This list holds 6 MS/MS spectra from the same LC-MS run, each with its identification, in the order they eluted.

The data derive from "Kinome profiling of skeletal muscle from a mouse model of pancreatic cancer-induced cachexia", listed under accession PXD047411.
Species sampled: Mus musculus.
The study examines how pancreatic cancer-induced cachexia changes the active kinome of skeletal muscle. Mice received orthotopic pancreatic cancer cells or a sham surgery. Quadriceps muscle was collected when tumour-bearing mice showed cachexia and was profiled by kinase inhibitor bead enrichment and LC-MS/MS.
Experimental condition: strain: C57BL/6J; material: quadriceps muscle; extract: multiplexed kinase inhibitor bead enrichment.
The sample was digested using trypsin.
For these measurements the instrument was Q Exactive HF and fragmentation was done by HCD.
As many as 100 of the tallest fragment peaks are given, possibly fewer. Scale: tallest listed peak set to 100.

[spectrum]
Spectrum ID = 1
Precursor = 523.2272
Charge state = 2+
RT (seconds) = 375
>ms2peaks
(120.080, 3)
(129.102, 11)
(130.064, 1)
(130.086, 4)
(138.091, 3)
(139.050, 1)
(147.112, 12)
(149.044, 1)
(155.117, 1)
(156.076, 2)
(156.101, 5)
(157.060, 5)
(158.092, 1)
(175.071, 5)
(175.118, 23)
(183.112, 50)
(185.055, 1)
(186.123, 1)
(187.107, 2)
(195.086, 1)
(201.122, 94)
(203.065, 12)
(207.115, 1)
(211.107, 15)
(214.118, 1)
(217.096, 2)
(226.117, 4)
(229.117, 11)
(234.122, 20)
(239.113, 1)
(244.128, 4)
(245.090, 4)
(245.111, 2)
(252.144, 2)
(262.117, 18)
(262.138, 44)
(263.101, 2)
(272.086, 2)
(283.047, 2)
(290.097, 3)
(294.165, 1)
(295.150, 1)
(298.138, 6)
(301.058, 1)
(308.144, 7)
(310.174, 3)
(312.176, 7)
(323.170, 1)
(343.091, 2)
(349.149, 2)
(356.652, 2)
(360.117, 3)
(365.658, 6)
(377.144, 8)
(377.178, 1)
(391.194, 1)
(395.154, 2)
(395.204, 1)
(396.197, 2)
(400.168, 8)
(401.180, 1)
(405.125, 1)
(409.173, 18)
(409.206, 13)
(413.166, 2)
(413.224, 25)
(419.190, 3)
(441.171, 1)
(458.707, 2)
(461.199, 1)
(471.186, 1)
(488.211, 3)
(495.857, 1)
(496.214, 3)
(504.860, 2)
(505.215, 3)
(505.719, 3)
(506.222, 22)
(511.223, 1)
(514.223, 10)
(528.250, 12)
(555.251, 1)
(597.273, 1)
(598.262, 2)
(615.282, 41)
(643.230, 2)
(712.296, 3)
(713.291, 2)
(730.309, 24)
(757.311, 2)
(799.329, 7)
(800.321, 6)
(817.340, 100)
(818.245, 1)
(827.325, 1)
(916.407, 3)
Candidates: {"EVSDSDTHR": 0.99}
Molecular formula: C40H64N14O19; Calculated mass: 1044.4472 Da; Stretches of unproven order: none
Peak assignments:
y1-NH3 158.092
internal-SD-CO 175.071
y1 175.118
internal-SD-H2O 185.055
internal-VS 187.107
a2 201.122
internal-SD 203.065
b2-H2O 211.107
b2 229.117
internal-TH 239.113
internal-SDS-H2O 272.086
internal-SDS 290.097
y2-H2O 294.165
y2-NH3 295.150
b3-H2O 298.138
y5²⁺ 308.144
y2 312.176
y6-H2O²⁺ 356.652
y6²⁺ 365.658
y3-NH3 396.197
y7-H2O²⁺ 400.168
internal-SDSD 405.125
y7²⁺ 409.173
b4-H2O 413.166
y3 413.224
internal-SDTH 441.171
y8²⁺ 458.707
y4-NH3 511.223
prec-H2O²⁺ 514.223
y4 528.250
y5-H2O 597.273
y5 615.282
y6-H2O 712.296
y6 730.309
y7-H2O 799.329
y7-NH3 800.321
y7 817.340
y8 916.407

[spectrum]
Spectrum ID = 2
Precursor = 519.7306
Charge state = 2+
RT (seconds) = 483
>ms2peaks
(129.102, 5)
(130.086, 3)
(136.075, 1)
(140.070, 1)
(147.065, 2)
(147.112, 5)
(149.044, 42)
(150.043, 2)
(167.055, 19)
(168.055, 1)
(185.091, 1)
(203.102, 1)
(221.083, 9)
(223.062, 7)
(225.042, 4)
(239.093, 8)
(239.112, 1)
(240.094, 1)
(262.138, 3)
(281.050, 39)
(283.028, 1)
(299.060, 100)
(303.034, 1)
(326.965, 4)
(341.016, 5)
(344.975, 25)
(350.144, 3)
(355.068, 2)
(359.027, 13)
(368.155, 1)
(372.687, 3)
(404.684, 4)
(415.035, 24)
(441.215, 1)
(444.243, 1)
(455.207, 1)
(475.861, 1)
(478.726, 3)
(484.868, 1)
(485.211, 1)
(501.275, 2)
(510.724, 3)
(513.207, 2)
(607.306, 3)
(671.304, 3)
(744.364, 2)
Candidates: {"ETHYM[+15.9949]VDK": 0.90}
Molecular formula: C44H67N11O16S; Calculated mass: 1037.4488 Da; Stretches of unproven order: Y4-V6
Peak assignments:
y1-H2O 129.102
y1-NH3 130.086
imm Y 136.075
y1 147.112
a2 203.102
y2 262.138
b3-H2O 350.144
b3 368.155
y6-CH4SO²⁺ 372.687
y6²⁺ 404.684
y4-CH4SO 444.243
y7²⁺ 455.207
prec-H2O²⁺ 510.724
b4-H2O 513.207
y5-CH4SO 607.306
y5 671.304
y6-CH4SO 744.364

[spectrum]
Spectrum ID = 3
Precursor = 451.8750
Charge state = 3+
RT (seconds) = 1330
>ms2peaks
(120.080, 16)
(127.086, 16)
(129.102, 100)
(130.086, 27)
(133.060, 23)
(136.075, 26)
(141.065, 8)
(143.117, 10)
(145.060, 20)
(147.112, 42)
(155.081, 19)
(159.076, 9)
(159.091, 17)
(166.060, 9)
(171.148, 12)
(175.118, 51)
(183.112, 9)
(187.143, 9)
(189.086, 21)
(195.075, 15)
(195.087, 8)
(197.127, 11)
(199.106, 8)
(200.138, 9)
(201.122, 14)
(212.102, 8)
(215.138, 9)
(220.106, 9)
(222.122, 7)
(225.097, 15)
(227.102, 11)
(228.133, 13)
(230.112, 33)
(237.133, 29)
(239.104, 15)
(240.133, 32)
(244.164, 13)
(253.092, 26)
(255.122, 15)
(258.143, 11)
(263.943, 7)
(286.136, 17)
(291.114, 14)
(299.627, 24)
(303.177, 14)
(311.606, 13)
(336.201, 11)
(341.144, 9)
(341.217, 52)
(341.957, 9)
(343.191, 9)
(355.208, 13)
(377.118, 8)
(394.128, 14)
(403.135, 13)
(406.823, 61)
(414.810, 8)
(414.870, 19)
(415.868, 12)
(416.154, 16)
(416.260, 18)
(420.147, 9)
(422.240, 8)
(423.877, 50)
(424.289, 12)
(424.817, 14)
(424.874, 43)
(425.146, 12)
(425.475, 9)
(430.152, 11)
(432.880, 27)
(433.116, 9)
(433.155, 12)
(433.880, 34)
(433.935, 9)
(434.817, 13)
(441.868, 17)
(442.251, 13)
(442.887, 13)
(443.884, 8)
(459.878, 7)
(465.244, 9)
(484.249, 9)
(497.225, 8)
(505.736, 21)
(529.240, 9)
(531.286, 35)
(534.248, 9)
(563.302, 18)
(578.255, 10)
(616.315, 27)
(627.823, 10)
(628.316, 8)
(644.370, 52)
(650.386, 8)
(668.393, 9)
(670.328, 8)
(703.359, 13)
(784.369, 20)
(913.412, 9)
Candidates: {"TQNPENWEHAK": 0.90}
Molecular formula: C58H84N18O20; Calculated mass: 1352.6109 Da; Stretches of unproven order: T1-Q2, H9-A10
Peak assignments:
y1-H2O 129.102
y1-NH3 130.086
y1 147.112
imm W 159.091
y2-H2O 200.138
y2-NH3 201.122
b2-H2O 212.102
b2 230.112
y3 355.208
y4 484.249
y8-NH3²⁺ 497.225
y8²⁺ 505.736
y5 670.328
y6 784.369
y7 913.412

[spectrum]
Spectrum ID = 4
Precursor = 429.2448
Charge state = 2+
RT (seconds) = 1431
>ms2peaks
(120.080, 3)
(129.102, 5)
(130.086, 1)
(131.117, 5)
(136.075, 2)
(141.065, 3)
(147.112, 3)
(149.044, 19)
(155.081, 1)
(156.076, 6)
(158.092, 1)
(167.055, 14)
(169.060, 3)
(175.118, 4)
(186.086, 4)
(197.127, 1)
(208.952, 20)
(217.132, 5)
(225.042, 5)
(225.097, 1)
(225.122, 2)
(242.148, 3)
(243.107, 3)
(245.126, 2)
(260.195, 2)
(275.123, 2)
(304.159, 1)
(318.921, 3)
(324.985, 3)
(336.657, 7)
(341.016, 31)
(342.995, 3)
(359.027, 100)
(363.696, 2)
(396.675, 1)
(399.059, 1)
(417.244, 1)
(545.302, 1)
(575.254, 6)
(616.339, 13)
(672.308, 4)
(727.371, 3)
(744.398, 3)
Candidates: {"LQAQLER": 0.90}
Molecular formula: C36H64N12O12; Calculated mass: 856.4767 Da; Stretches of unproven order: none
Peak assignments:
y1-NH3 158.092
y1 175.118
b2-NH3 225.122
b2 242.148
y2 304.159
y6-H2O²⁺ 363.696
y3 417.244
y4 545.302
y5 616.339
y6-NH3 727.371
y6 744.398

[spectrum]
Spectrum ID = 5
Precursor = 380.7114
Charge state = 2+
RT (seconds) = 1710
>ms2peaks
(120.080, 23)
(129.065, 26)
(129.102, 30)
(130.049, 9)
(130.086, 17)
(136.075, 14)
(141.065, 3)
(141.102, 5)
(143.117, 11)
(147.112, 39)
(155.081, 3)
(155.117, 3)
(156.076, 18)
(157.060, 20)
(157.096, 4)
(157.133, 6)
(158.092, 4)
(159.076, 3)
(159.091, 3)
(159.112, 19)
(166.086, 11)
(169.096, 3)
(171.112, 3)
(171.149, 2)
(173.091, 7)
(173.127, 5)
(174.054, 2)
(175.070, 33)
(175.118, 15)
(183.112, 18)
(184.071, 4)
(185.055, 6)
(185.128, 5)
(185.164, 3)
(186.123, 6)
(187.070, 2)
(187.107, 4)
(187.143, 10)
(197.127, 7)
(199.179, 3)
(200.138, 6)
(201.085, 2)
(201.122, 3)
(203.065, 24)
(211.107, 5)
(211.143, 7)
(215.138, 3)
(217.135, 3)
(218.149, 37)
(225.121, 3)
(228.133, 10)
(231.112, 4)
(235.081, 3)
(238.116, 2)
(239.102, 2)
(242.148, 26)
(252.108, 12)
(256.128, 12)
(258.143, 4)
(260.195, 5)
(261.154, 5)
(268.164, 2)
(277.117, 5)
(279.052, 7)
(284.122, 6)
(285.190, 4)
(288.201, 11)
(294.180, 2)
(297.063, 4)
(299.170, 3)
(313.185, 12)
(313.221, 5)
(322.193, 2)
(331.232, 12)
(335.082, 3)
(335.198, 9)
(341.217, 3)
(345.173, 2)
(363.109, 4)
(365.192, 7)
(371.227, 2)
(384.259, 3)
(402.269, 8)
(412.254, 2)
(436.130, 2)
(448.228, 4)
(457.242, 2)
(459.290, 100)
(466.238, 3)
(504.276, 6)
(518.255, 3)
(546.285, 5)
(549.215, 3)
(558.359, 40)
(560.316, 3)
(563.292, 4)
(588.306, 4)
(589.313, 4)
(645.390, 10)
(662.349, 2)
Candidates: {"DSVQALK": 0.99}
Molecular formula: C32H57N9O12; Calculated mass: 759.4127 Da; Stretches of unproven order: none
Peak assignments:
y1-H2O 129.102
y1-NH3 130.086
y1 147.112
a2 175.070
b2-H2O 185.055
b2 203.065
y2 260.195
b3-H2O 284.122
internal-VQA 299.170
internal-QAL 313.185
y3-H2O 313.221
y3 331.232
internal-VQAL 412.254
y4 459.290
y5 558.359
y6 645.390

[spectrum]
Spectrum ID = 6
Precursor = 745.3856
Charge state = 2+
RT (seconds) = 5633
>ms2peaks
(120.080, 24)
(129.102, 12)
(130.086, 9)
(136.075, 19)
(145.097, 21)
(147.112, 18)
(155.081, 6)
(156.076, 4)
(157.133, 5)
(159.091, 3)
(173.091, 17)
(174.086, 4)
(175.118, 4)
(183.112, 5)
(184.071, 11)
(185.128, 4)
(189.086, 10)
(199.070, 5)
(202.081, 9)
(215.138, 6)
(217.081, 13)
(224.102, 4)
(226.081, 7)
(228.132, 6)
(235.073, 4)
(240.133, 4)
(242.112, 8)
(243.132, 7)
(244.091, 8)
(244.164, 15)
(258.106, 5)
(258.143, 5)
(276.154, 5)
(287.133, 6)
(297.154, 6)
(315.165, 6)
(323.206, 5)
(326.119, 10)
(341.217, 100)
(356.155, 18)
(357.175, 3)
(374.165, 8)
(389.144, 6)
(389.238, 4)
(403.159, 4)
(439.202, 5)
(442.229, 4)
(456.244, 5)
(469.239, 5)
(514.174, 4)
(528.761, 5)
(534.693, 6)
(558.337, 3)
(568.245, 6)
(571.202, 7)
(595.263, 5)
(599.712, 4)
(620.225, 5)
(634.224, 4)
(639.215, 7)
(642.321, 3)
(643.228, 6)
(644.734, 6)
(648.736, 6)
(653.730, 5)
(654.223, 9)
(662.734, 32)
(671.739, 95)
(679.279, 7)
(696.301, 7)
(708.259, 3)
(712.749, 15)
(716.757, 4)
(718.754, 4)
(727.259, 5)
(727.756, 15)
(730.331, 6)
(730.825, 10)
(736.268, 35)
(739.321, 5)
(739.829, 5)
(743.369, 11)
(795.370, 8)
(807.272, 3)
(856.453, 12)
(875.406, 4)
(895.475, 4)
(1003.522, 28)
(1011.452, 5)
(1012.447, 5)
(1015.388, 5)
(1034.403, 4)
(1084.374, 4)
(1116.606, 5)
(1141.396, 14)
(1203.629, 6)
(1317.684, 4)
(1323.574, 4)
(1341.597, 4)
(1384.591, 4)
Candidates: {"TANSIFLTWDPPK": 0.99}
Molecular formula: C70H104N16O20; Calculated mass: 1488.7613 Da; Stretches of unproven order: T1-A2
Peak assignments:
imm F 120.080
y1-H2O 129.102
y1-NH3 130.086
a2 145.097
y1 147.112
b2-H2O 155.081
imm W 159.091
b2 173.091
y2 244.164
b3 287.133
internal-NSI-H2O 297.154
internal-NSI 315.165
y3-H2O 323.206
y3 341.217
b4-H2O 356.155
b4 374.165
internal-TWD 403.159
y4 456.244
b5-H2O 469.239
y5 642.321
y6 743.369
y7 856.453
y8 1003.522
y9 1116.606
y10 1203.629
y11 1317.684